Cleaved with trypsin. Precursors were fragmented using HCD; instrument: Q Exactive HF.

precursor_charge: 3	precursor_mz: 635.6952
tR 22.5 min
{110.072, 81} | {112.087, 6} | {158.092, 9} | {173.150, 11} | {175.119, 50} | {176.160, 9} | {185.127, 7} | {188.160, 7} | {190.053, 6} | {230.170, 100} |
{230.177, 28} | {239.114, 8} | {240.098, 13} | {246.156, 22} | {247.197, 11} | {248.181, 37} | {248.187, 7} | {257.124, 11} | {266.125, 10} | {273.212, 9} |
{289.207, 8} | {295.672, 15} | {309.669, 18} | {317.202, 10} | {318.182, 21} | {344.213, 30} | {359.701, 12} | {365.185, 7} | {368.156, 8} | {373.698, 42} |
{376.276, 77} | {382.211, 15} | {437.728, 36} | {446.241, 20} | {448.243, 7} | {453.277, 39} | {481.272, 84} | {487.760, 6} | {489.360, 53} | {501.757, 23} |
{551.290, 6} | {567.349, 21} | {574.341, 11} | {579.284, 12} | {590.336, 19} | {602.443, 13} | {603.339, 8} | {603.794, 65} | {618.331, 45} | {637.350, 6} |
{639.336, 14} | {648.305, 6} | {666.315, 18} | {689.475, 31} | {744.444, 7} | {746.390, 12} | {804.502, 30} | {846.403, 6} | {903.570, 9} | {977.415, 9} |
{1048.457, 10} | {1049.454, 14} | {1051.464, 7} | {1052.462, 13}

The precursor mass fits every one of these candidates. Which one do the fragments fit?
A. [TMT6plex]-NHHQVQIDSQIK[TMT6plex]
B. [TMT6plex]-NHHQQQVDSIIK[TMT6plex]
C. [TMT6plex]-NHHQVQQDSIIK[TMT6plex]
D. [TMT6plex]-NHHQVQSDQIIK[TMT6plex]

B - [TMT6plex]-NHHQQQVDSIIK[TMT6plex].

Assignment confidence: 99%
Marked peaks:
imm H: 110.072
cleaved tag: 230.170
int. QQ: 257.124
int. HQ: 266.125
b3++: 309.669
b1: 344.213
b4-NH3++: 365.185
b4++: 373.698
y1: 376.276
b5++: 437.728
a2: 453.277
b2: 481.272
y2: 489.360
b6++: 501.757
b7++: 551.290
a3: 590.336
y3: 602.443
b3: 618.331
y4: 689.475
b4: 746.390
y5: 804.502
y6: 903.570